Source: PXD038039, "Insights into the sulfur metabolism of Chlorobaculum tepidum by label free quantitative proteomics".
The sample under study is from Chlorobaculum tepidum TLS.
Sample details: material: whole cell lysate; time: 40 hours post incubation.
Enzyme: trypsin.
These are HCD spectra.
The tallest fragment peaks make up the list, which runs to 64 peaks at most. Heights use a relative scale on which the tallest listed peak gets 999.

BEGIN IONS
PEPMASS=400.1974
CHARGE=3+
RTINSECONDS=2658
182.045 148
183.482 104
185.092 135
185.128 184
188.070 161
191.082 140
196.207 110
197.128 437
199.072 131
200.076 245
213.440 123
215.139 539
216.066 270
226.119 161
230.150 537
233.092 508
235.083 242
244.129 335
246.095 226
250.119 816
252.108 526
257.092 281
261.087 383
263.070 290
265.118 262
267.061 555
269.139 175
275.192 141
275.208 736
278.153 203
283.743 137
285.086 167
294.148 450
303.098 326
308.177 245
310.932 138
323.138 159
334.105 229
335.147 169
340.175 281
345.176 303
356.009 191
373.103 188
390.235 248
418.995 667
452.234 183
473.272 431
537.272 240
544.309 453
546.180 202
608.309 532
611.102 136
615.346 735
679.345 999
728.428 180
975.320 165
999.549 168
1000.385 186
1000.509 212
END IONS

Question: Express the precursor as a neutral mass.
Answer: 1197.570 Da, obtained as 3 × (m/z − 1.00728).

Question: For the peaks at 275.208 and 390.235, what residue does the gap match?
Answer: They sit 115.027 apart, and that matches aspartate (D) (residue mass 115.027).

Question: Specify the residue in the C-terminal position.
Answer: The residue is lysine (K).

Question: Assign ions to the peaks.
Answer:
- y2, 275.208
- y3, 390.235
- y4, 537.272
- y4++, 269.139
- y5, 608.309
- y6, 679.345
- y6++, 340.175
- y4-CH4SO, 473.272
- y5-CH4SO, 544.309
- y6-CH4SO, 615.346
- y6-CH4SO++, 308.177
- y7-CH4SO, 728.428
- y8-H2O++, 452.234
- b2-NH3, 261.087
- a2, 250.119
- AM[+15.9949]D internal, 334.105

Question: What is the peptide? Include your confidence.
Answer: NYEIAAM[+15.9949]DKK (confidence 0.99)

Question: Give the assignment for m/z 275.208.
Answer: The ion at m/z 275.208 is y2, corresponding to the last 2 residues (KK), charge 1+.